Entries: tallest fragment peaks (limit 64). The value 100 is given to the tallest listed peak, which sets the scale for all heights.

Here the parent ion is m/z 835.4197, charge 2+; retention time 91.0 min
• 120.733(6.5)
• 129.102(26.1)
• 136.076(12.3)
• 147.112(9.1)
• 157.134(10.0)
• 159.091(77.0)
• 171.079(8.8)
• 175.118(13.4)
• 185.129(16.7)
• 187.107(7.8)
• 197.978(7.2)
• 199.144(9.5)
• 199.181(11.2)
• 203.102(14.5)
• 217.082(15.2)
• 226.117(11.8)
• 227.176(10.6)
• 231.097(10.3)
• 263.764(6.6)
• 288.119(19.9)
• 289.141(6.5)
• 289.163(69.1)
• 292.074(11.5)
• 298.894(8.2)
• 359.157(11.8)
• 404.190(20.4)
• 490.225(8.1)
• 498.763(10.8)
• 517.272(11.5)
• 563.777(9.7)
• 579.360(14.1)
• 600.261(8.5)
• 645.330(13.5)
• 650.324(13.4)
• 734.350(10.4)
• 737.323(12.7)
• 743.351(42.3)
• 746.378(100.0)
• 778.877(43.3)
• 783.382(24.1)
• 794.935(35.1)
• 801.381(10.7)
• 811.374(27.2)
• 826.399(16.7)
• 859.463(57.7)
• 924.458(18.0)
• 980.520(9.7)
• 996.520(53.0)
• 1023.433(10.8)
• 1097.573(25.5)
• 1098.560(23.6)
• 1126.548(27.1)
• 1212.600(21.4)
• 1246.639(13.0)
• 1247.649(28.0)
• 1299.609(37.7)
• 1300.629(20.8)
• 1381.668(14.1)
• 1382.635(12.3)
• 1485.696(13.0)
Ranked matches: {"IAWSDTHITQIDGGR": "99%"}
Modified residues: none; Calculated monoisotopic mass: 1668.8220 Da; Share of listed intensity explained: 63%; Bond coverage: 13 of 14
Fragment assignments:
• 120.733(6.5) ?
• 129.102(26.1) ?
• 136.076(12.3) ?
• 147.112(9.1) ?
• 157.134(10.0) a2
• 159.091(77.0) immonium W
• 171.079(8.8) ?
• 175.118(13.4) y1
• 185.129(16.7) b2
• 187.107(7.8) ?
• 197.978(7.2) ?
• 199.144(9.5) ?
• 199.181(11.2) ?
• 203.102(14.5) ?
• 217.082(15.2) internal-DT
• 226.117(11.8) ?
• 227.176(10.6) ?
• 231.097(10.3) ?
• 263.764(6.6) ?
• 288.119(19.9) ?
• 289.141(6.5) ?
• 289.163(69.1) y3
• 292.074(11.5) ?
• 298.894(8.2) ?
• 359.157(11.8) ?
• 404.190(20.4) y4
• 490.225(8.1) ?
• 498.763(10.8) y9^2
• 517.272(11.5) y5
• 563.777(9.7) ?
• 579.360(14.1) ?
• 600.261(8.5) ?
• 645.330(13.5) y6
• 650.324(13.4) y12^2
• 734.350(10.4) y13-H2O^2
• 737.323(12.7) ?
• 743.351(42.3) y13^2
• 746.378(100.0) y7
• 778.877(43.3) y14^2
• 783.382(24.1) a7
• 794.935(35.1) ?
• 801.381(10.7) ?
• 811.374(27.2) b7
• 826.399(16.7) prec-H2O^2
• 859.463(57.7) y8
• 924.458(18.0) b8
• 980.520(9.7) ?
• 996.520(53.0) y9
• 1023.433(10.8) ?
• 1097.573(25.5) y10
• 1098.560(23.6) ?
• 1126.548(27.1) ?
• 1212.600(21.4) y11
• 1246.639(13.0) ?
• 1247.649(28.0) ?
• 1299.609(37.7) y12
• 1300.629(20.8) ?
• 1381.668(14.1) b12
• 1382.635(12.3) ?
• 1485.696(13.0) y13

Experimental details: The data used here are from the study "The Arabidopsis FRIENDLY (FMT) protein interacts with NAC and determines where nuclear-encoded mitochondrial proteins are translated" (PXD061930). Sampled organism(s): Arabidopsis thaliana. Sample details: material: seedlings; time: 8 days growth, 6 h biotin labelling; medium: liquid medium; extract: streptavidin-purified biotinylated proteins, on-bead trypsin digest. Digestion protease: trypsin. The mass spectrometer used for acquisition was Q Exactive Plus.